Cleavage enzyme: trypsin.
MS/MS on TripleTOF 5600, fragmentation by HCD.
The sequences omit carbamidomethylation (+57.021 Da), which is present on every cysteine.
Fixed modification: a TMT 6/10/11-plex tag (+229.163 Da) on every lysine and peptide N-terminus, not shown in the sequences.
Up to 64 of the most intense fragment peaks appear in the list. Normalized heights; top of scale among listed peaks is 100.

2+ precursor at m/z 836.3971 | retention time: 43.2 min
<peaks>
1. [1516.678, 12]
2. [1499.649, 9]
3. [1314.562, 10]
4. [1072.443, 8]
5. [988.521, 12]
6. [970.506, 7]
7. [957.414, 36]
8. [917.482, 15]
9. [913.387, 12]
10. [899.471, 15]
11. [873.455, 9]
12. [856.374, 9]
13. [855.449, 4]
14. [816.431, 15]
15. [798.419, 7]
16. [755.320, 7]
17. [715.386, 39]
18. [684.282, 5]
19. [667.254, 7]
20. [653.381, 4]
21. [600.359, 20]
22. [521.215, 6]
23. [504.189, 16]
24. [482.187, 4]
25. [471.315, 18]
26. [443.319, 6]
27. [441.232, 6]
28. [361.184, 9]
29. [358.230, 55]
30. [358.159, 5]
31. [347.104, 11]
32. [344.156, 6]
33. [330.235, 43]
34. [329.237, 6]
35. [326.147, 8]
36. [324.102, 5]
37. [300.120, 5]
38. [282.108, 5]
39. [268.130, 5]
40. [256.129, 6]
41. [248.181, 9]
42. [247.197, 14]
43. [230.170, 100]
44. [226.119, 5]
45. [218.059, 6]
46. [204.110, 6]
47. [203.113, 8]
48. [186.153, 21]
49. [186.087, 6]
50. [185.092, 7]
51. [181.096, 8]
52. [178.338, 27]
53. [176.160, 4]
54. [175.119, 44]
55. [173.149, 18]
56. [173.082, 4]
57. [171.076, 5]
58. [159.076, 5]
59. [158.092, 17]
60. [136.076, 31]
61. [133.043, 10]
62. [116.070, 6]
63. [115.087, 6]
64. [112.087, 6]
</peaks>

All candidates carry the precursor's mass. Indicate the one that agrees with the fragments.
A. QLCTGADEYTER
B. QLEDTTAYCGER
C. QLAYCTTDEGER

QLEDTTAYCGER, listed as B. Count of matched b and y ions: 4 for A, 16 for B and 5 for C.

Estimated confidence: confident
Annotation:
175.119  y1
361.184  y3
521.215  y4
684.282  y5
755.320  y6
856.374  y7
957.414  y8
1072.443  y9
1314.562  y11
358.230  b1
471.315  b2
600.359  b3
715.386  b4
816.431  b5
917.482  b6
988.521  b7
158.092  y1-NH3
344.156  y3-NH3
504.189  y4-NH3
667.254  y5-NH3
798.419  b5-H2O
899.471  b6-H2O
970.506  b7-H2O
330.235  a1
443.319  a2
218.059  internal-CG
324.102  internal-YC
347.104  internal-CGE
112.087  immonium R-NH3
133.043  immonium C(cam)
136.076  immonium Y
230.170  tag ion